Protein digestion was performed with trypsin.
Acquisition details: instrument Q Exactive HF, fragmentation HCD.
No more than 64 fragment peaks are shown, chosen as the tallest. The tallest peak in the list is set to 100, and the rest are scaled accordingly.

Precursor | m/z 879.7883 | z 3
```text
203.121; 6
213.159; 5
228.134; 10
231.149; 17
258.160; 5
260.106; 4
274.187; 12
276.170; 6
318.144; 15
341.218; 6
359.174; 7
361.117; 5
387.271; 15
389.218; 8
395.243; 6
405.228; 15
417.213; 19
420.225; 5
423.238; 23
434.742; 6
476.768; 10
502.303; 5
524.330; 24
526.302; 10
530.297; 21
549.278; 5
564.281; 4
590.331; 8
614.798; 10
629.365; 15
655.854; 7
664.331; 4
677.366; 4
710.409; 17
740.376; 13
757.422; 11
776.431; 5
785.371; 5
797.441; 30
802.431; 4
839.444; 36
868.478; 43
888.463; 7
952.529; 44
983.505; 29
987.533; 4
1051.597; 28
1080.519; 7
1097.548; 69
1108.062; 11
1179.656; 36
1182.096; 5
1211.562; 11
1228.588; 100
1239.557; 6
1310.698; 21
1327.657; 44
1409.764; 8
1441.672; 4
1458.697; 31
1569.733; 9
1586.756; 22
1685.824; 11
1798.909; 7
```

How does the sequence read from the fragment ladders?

Converting the precursor at m/z 879.7883 (3+) to neutral mass gives 2636.343 Da.

From the C-terminus, the y series, with water plus one proton (19.018) as its origin:
y2 274.187: +255.169 = possibly R + V
y3 387.271: +113.084 = L/I
y4 524.330: +137.059 = H
y5 710.409: +186.079 = W
y6 797.441: +87.032 = S
y7 868.478: +71.037 = A
y8 983.505: +115.027 = D
y9 1097.548: +114.043 = N
y10 1228.588: +131.040 = M
y11 1327.657: +99.069 = V
y12 1458.697: +131.040 = M
y13 1586.756: +128.059 = Q
y14 1685.824: +99.068 = V
y15 1798.909: +113.085 = L/I
MH+ minus the last y ion: 838.44 = a gap that this step does not resolve

b series, read from the N-terminus, starting from a proton (1.007):
b2 276.170: +275.163 = possibly F + K
b3 423.238: +147.068 = F
b ion 740.376: +317.138 = possibly M + W
b ion 839.444: +99.068 = V
b ion 952.529: +113.085 = L/I
b ion 1051.597: +99.068 = V
b ion 1179.656: +128.059 = Q
b ion 1310.698: +131.042 = M
b ion 1409.764: +99.066 = V

Putting the steps together: [275.163]F[317.138]VLVQMVMNDASWHL[255.169]. This is not a full sequence. L = Leu or Ile.

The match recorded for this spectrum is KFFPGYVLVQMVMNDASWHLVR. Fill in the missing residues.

KF weighs 275.163, for the gap of 275.163.
PGY weighs 317.138, for the gap of 317.138.
VR weighs 255.170, for the gap of 255.169.
The peptide's calculated mass is 2636.340 Da.

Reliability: 99%
Fragment matches: 274.187 = y2; 387.271 = y3; 524.330 = y4; 710.409 = y5; 797.441 = y6; 868.478 = y7; 434.742 = y7²⁺; 983.505 = y8; 1097.548 = y9; 549.278 = y9²⁺; 1228.588 = y10; 614.798 = y10²⁺; 1327.657 = y11; 664.331 = y11²⁺; 1458.697 = y12; 1586.756 = y13; 1685.824 = y14; 1798.909 = y15; 1108.062 = y19²⁺; 276.170 = b2; 423.238 = b3; 740.376 = b6; 839.444 = b7; 420.225 = b7²⁺; 952.529 = b8; 476.768 = b8²⁺; 1051.597 = b9; 526.302 = b9²⁺; 1179.656 = b10; 590.331 = b10²⁺; 1310.698 = b11; 655.854 = b11²⁺; 1409.764 = b12; 1080.519 = y9-NH3; 1211.562 = y10-NH3; 1441.672 = y12-NH3; 1569.733 = y13-NH3; 785.371 = y13-NH3²⁺; 258.160 = b2-H2O; 405.228 = b3-H2O; 395.243 = a3; 213.159 = VL internal; 228.134 = VQ internal; 260.106 = QM internal; 318.144 = PGY internal; 341.218 = LVQ internal; 359.174 = VQM internal; 361.117 = MND internal; 417.213 = PGYV internal; 530.297 = PGYVL internal; 629.365 = PGYVLV internal